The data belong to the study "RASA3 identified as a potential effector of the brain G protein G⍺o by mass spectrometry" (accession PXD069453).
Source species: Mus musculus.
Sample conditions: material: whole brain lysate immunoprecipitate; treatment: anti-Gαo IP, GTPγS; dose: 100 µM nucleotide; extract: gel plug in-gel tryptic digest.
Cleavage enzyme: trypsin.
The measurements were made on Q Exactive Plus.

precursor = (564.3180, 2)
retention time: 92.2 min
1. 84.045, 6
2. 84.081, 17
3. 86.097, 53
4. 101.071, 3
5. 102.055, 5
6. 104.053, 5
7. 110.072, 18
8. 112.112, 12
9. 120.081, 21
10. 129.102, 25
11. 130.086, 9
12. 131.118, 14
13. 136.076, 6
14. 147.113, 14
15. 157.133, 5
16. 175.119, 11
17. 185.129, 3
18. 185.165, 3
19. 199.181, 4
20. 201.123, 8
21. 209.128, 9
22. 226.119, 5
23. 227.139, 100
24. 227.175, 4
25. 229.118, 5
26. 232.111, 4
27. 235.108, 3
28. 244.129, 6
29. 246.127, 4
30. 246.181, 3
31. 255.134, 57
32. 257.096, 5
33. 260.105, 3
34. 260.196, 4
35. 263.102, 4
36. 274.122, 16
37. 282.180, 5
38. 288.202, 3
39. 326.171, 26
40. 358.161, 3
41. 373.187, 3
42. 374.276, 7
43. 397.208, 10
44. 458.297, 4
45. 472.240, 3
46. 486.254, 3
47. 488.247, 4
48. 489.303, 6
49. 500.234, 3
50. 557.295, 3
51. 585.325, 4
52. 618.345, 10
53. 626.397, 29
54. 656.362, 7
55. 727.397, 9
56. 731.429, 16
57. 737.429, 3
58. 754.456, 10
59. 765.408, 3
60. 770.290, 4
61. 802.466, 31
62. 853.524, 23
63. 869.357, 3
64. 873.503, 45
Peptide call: [Delta:H(2)C(2)]-DLAALEDKVK, moderate, 75%; alternatively anything else, very weak, 25%
Fragment ions: immonium E-H2O at 84.045, immonium K-NH3 at 84.081, immonium L/I at 86.097, immonium E at 102.055, y1-H2O at 129.102, y1-NH3 at 130.086, y1 at 147.113, internal-LA-CO at 157.133, internal-LA at 185.129, a2 at 227.139, internal-DK at 244.129, y2 at 246.181, b2 at 255.134, b3 at 326.171, internal-LED at 358.161, y3 at 374.276, b4 at 397.208, internal-EDKV at 472.240, internal-LEDK at 486.254, y4 at 489.303, y5 at 618.345, y6 at 731.429, y7 at 802.466, y8 at 873.503